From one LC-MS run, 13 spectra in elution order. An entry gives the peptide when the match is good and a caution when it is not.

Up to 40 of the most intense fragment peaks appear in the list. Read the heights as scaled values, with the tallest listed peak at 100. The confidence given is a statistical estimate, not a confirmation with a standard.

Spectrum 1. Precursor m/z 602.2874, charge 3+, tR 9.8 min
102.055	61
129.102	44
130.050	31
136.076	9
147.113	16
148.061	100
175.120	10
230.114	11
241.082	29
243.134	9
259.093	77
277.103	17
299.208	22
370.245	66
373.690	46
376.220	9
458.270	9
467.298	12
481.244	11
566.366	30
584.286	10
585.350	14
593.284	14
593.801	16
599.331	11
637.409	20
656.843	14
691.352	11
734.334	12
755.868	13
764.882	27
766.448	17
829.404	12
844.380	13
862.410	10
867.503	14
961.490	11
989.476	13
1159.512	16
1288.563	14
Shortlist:
1) EIGIWTDEDEAWNVK [0.50]
Identified fragments: 147.113 y1, 373.690 y6 2+, 243.134 b2, 129.102 y1-H2O, 844.380 y7-NH3, 829.404 y14-H2O 2+, 102.055 a1

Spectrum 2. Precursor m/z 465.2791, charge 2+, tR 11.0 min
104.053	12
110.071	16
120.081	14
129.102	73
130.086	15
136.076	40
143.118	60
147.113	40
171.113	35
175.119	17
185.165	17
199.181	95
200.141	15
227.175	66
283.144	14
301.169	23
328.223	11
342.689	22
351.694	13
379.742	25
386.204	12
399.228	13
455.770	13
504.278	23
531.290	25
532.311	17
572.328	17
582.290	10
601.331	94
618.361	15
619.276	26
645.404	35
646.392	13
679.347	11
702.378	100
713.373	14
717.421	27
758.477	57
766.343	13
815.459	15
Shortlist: unassigned

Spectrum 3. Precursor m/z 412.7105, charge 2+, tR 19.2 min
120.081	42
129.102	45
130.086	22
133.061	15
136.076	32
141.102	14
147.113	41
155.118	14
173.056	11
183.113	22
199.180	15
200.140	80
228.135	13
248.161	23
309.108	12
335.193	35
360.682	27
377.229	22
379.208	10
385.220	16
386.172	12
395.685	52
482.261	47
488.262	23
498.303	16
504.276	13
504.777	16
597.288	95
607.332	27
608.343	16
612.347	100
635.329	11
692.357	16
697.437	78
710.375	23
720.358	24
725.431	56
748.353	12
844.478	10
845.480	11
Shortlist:
1) NLDFSTK [0.99]
Mods: none; Theoretical neutral mass: 823.4076 Da; Explained intensity: 41%; Bond coverage: 6 of 6
Identified fragments: 147.113 y1, 248.161 y2, 335.193 y3, 482.261 y4, 597.288 y5, 710.375 y6, 228.135 b2, 129.102 y1-H2O, 130.086 y1-NH3, 692.357 y6-H2O, 200.140 a2, 120.081 Imm-F

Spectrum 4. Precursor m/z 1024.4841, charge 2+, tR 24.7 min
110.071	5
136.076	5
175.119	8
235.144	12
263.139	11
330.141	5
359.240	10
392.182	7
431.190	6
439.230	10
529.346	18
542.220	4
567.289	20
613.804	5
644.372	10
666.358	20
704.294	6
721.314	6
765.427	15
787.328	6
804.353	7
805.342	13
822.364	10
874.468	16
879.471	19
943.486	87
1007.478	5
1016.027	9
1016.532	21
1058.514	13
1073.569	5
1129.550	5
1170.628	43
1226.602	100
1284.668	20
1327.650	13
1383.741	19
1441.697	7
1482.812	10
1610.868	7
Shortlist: no confident match
Part of the spectrum fits: STIHQVVNPPKELWGTSR (2+, m/z 1025.05): 175.119 y1, 439.230 b4, 567.289 b5, 666.358 b6, 765.427 b7, 879.471 b8, 1073.569 b10, 1170.628 y10, 1284.668 y11, 1383.741 y12, 1482.812 y13, 1610.868 y14

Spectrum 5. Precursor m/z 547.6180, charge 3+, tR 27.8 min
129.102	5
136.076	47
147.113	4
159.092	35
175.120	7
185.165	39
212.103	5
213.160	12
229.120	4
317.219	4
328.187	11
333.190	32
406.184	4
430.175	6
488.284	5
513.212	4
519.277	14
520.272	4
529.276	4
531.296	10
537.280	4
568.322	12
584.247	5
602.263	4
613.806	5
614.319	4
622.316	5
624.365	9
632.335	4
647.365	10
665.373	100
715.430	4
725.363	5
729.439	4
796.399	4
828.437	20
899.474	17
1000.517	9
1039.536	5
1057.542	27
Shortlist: none found

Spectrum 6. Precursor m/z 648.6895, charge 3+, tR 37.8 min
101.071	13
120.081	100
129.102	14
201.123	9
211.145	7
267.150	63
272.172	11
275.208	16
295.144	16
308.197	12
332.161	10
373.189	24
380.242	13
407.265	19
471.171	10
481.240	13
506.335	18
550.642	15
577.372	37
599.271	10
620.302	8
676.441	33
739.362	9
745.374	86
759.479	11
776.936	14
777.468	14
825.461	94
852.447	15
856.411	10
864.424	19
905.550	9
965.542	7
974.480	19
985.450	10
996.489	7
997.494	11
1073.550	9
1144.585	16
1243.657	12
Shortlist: no peptide assigned

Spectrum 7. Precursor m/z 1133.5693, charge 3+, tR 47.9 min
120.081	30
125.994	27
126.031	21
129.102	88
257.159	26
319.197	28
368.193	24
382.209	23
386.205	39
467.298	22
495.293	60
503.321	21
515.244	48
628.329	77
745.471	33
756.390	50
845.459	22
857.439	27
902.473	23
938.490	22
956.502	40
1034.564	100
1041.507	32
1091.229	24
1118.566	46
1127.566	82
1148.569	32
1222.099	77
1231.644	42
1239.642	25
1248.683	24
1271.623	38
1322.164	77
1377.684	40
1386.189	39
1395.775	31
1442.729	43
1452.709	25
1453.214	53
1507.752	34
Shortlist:
1) IPANVPINDTGFMFEEEVFTLPNNIGYTKK [0.60]
Identified fragments: 1034.564 y9, 1248.683 y11, 1395.775 y12, 1452.709 y25 2+, 495.293 b5, 1239.642 b12, 129.102 y1-H2O, 467.298 a5, 1127.566 parent-H2O 3+, 382.209 internal PANV, 120.081 Imm-F, 1453.214 y25 2+ M+1

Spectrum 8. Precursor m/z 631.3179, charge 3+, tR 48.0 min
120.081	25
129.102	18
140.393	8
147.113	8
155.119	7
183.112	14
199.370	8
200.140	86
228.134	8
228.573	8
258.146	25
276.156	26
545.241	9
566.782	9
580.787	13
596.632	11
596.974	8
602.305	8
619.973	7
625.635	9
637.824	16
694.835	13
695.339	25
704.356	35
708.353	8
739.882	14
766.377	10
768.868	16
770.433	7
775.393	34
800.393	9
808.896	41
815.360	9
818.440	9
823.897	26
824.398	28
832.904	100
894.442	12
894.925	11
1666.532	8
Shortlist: no peptide assigned

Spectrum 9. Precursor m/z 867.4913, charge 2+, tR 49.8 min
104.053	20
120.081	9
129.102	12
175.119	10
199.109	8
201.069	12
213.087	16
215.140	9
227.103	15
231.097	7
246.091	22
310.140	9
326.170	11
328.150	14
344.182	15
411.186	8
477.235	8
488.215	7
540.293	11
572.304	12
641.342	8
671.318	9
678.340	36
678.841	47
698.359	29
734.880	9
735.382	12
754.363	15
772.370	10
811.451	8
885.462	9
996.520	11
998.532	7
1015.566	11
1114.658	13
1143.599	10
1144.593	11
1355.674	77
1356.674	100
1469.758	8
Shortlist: no confident match

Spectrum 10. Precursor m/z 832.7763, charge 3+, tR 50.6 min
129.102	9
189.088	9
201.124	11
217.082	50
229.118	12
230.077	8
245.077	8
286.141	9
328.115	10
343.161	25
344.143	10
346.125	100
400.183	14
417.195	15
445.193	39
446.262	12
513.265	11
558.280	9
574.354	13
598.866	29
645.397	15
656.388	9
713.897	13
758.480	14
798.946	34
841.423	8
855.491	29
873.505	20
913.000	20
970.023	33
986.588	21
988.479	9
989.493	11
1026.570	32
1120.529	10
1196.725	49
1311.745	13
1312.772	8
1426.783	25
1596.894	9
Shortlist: not identified

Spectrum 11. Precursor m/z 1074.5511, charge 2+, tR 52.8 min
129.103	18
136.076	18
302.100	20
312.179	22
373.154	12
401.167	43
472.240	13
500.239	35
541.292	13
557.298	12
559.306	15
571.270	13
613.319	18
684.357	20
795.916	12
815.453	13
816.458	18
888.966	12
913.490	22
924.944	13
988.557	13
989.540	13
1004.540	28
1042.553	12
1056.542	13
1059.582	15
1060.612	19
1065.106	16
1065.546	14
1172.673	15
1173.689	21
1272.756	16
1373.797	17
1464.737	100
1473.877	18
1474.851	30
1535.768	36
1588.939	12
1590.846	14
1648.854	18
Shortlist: unknown

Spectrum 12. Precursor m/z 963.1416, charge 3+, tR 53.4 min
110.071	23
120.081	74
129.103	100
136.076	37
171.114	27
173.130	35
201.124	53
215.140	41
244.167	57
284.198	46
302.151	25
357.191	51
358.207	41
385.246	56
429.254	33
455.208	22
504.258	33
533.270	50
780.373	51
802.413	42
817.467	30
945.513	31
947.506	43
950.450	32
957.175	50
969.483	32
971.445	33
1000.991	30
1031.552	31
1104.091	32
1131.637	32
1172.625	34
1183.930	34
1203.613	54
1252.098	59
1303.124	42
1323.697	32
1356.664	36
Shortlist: unassigned

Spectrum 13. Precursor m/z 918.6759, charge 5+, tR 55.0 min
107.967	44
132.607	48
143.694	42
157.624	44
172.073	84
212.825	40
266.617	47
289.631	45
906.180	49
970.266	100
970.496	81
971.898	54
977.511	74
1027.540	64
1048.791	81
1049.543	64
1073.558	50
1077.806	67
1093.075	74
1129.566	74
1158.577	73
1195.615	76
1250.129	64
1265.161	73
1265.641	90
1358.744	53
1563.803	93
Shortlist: no reliable match

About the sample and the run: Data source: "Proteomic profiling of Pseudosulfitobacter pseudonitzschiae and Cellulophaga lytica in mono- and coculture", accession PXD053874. The study's record names Cellulophaga lytica and Pseudosulfitobacter pseudonitzschiae. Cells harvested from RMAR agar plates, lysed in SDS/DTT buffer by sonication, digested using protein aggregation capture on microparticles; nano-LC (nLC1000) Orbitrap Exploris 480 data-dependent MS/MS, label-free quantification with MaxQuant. Recorded for this sample: material: cells from agar colonies; medium: RMAR agar (1.2% agar). Digestion protease: trypsin. Spectra were recorded on Orbitrap Exploris 480 using HCD fragmentation.